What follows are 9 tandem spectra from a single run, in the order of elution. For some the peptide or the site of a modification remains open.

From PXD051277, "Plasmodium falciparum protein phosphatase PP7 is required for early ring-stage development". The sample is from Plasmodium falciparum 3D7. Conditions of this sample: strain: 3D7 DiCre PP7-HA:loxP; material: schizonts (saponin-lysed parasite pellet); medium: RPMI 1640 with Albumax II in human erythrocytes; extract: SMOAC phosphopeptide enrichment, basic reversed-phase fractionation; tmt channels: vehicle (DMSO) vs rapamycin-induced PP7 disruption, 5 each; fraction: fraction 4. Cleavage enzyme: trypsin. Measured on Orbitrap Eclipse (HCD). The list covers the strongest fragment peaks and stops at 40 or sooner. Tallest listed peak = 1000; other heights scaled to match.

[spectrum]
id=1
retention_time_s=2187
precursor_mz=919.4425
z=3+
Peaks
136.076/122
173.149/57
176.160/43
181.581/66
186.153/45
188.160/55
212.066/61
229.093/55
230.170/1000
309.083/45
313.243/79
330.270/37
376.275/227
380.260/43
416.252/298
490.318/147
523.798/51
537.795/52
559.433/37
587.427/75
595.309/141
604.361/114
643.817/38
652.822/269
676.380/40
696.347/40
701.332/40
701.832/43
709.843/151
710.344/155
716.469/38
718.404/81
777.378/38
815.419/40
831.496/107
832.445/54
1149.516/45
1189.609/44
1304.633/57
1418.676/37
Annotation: immonium Y at 136.08 | int NN at 229.09 | intact tag at 230.17 | y1 at 376.28 | b3²⁺ at 416.25 | y2 at 490.32 | b5²⁺ at 537.80 | a1 at 559.43 | b1 at 587.43 | b6²⁺ at 595.31 | y3 at 604.36 | b7-H2O²⁺ at 643.82 | b7²⁺ at 652.82 | b8-NH3²⁺ at 701.33 | b8-NH3²⁺ isotope at 701.83 | b8²⁺ at 709.84 | b8²⁺ isotope at 710.34 | b2 at 716.47 | y4 at 718.40 | y5-NH3 at 815.42 | b3 at 831.50 | y5 at 832.45 | b6 at 1189.61 | b7 at 1304.63 | b8 at 1418.68
Peptide call: [TMT6plex]-K[TMT6plex]EDNEDDNYNNNNNNNK[TMT6plex] as its M+1 isotope
Estimated confidence: 0.90
Elemental formula: C103[13C]12H178N31[15N]3O44

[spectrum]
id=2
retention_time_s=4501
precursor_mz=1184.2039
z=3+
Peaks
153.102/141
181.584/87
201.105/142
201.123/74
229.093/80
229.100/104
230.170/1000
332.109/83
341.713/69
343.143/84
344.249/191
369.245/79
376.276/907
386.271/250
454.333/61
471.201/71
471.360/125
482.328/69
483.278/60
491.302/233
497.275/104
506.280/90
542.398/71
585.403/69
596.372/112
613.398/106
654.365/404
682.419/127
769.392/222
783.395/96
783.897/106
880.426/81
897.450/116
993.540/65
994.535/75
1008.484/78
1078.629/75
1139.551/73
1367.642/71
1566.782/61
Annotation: int PM-CO at 201.11 | int NN at 229.09 | int PM at 229.10 | intact tag at 230.17 | int SED at 332.11 | b4-H3PO4²⁺ at 341.71 | int PMN at 343.14 | y1 at 376.28 | b1 at 386.27 | int PMNQ at 471.20 | a2 at 471.36 | b2-NH3 at 482.33 | y2 at 491.30 | a3 at 585.40 | b3-NH3 at 596.37 | b3 at 613.40 | y3 at 654.37 | b4-H3PO4 at 682.42 | y4 at 769.39 | y5-NH3 at 880.43 | y5 at 897.45 | y6-NH3 at 1008.48 | y7 at 1139.55 | y9 at 1367.64
Peptide call: [TMT6plex]-RINS[Phospho]M[Oxidation]NNLQSEDLNNDPMNQQDYDK[TMT6plex]
Estimated confidence: 0.75
Also possible: [TMT6plex]-RINSM[Oxidation]NNLQS[Phospho]EDLNNDPMNQQDYDK[TMT6plex] [0.10]; [TMT6plex]-RINS[Phospho]MNNLQSEDLNNDPM[Oxidation]NQQDYDK[TMT6plex] [0.05]
Too few site-determining ions to place the modification firmly.
Organism: Plasmodium falciparum

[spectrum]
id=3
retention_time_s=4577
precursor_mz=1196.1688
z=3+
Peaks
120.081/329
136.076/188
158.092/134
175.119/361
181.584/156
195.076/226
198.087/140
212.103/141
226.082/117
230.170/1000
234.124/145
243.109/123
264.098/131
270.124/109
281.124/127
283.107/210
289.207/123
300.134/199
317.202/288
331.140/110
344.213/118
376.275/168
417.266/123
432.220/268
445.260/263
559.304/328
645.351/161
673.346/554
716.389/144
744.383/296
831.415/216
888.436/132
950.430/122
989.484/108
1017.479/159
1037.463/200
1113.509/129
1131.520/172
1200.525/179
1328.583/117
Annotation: immonium F at 120.08 | immonium Y at 136.08 | y1-NH3 at 158.09 | y1 at 175.12 | intact tag at 230.17 | int QN at 243.11 | a1 at 289.21 | b1 at 317.20 | a2 at 417.27 | y3 at 432.22 | b2 at 445.26 | b3 at 559.30 | a4 at 645.35 | b4 at 673.35 | a5 at 716.39 | b5 at 744.38 | b6 at 831.42 | b7 at 888.44 | y8 at 950.43 | a8 at 989.48 | b8 at 1017.48 | y9 at 1037.46 | b9-H2O at 1113.51 | b9 at 1131.52 | y10 at 1200.53 | y11 at 1328.58
Peptide call: [TMT6plex]-SQNNASGENFS[Phospho]QM[Oxidation]NFYNQYSGANFEQER
Estimated confidence: 0.75
Also possible: [TMT6plex]-SQNNASGENFSQM[Oxidation]NFY[Phospho]NQYSGANFEQER [0.25]
Too few site-determining ions to place the modification firmly.
Organism: Plasmodium falciparum

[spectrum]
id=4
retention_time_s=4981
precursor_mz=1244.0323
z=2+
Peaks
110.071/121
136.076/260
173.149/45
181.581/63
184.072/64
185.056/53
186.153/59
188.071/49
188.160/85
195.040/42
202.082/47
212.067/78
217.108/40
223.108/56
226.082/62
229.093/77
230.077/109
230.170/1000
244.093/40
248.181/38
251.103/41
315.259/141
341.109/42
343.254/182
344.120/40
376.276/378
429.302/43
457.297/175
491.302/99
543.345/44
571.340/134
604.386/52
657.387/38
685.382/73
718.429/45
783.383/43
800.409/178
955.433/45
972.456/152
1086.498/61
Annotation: none made
Peptide call: no confident match

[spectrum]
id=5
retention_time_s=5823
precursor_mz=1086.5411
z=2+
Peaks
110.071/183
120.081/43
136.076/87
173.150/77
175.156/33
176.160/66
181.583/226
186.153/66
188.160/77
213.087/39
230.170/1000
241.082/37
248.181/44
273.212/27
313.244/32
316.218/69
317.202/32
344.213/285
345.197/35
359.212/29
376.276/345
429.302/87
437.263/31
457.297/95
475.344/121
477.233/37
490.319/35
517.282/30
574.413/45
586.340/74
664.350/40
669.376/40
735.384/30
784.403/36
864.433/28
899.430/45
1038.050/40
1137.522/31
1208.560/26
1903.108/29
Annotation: intact tag at 230.17 | a1 at 316.22 | b1 at 344.21 | y1 at 376.28 | a2 at 429.30 | b2 at 457.30 | y2 at 475.34 | y3 at 574.41 | b3 at 586.34 | b4-H3PO4 at 669.38 | b5-H3PO4 at 784.40 | b6-H3PO4 at 899.43
Peptide call: [TMT6plex]-NIET[Phospho]DDEEETLVVK[TMT6plex]
Estimated confidence: 0.95
Elemental formula: C84[13C]8H153N18[15N]2O37P; Organism: Plasmodium falciparum

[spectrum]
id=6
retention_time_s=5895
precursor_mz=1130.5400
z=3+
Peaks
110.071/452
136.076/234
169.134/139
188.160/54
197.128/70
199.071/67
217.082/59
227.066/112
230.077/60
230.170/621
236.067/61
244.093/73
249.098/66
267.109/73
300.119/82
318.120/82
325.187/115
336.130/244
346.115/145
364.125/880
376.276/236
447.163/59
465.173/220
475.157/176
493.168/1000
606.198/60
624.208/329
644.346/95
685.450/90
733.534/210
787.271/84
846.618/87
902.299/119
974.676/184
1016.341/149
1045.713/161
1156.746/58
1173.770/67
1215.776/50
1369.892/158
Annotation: immonium H at 110.07 | immonium Y at 136.08 | int PV-CO at 169.13 | int PV at 197.13 | b2-H3PO4 at 227.07 | int DN at 230.08 | intact tag at 230.17 | int DAG at 244.09 | int HE-H2O at 249.10 | int HE at 267.11 | int PVQ at 325.19 | b3-H3PO4 at 364.13 | y1 at 376.28 | b4-H3PO4 at 493.17 | b5-H3PO4 at 624.21 | y9²⁺ at 685.45 | y2 at 733.53 | b6-H3PO4 at 787.27 | y3 at 846.62 | b7-H3PO4 at 902.30 | y5 at 974.68 | b8-H3PO4 at 1016.34 | y6 at 1045.71 | y7-NH3 at 1156.75 | y7 at 1173.77 | y9 at 1369.89
Peptide call: [Acetyl]-S[Phospho]DHEMYDNIDAGASQTYPVQAGAIK[TMT6plex]K[TMT6plex]
Estimated confidence: 0.99
Elemental formula: C138[13C]8H228N35[15N]2O51PS; Organism: Plasmodium falciparum

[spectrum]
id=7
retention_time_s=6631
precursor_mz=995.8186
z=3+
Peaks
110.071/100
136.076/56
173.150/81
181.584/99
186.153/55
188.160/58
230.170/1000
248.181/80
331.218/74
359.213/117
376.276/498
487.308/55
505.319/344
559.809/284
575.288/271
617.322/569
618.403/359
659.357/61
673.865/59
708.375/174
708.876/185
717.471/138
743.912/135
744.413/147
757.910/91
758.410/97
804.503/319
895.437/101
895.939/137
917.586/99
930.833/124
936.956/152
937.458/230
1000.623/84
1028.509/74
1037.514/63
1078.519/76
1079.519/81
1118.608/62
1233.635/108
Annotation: intact tag at 230.17 | a1 at 331.22 | b1 at 359.21 | y1 at 376.28 | y2-H2O at 487.31 | y2 at 505.32 | b6²⁺ at 559.81 | b3 at 575.29 | b7²⁺ at 617.32 | y3 at 618.40 | int DK[TMT6plex]AD at 659.36 | b8²⁺ at 673.87 | b9-H3PO4²⁺ at 708.38 | b9-H3PO4²⁺ isotope at 708.88 | y4 at 717.47 | b10-H3PO4²⁺ at 757.91 | b10-H3PO4²⁺ isotope at 758.41 | y5 at 804.50 | b12-H3PO4²⁺ at 895.44 | b12-H3PO4²⁺ isotope at 895.94 | y6 at 917.59 | y7-H3PO4 at 1000.62 | b6 at 1118.61 | b7 at 1233.64
Peptide call: [TMT6plex]-ETDK[TMT6plex]ADDIS[Phospho]VC[Carbamidomethyl]DT[Phospho]ISVIEK[TMT6plex]
Estimated confidence: 0.99
Elemental formula: C112[13C]12H210N25[15N]3O49P2S; Organism: Plasmodium falciparum

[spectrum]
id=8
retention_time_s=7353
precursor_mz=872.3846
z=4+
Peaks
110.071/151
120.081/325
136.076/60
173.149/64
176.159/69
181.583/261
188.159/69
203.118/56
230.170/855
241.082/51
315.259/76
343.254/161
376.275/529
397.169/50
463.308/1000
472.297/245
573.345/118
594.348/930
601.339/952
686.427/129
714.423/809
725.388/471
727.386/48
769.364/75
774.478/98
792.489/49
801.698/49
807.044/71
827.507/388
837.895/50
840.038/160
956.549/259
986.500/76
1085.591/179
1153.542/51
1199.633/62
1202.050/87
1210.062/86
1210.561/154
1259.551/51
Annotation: immonium H at 110.07 | immonium F at 120.08 | intact tag at 230.17 | a1 at 315.26 | b1 at 343.25 | y1 at 376.28 | y2 at 463.31 | b2 at 472.30 | a3 at 573.35 | y3 at 594.35 | b3 at 601.34 | a4 at 686.43 | b4 at 714.42 | y4 at 725.39 | b5 at 827.51 | b6 at 956.55 | y6 at 986.50 | b7 at 1085.59 | b8 at 1199.63
Peptide call: [TMT6plex]-LEEIIEENES[Phospho]HTERT[Phospho]EGDNFMMSK[TMT6plex]
Estimated confidence: 0.40
Also possible: [TMT6plex]-LEEIIEENES[Phospho]HT[Phospho]ERTEGDNFMMSK[TMT6plex] [0.35]; [TMT6plex]-LEEIIEENESHT[Phospho]ERT[Phospho]EGDNFMMSK[TMT6plex] [0.20]
Too few site-determining ions to place the modification firmly.
Organism: Plasmodium falciparum

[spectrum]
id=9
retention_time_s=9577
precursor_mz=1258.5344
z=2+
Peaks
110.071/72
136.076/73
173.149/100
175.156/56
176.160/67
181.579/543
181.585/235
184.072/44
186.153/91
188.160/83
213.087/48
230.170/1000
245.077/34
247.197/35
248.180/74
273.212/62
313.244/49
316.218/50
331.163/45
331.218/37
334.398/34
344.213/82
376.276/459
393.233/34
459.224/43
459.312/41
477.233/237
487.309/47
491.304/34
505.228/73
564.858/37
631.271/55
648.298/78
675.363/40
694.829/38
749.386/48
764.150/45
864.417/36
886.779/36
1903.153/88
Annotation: none made
Peptide call: unknown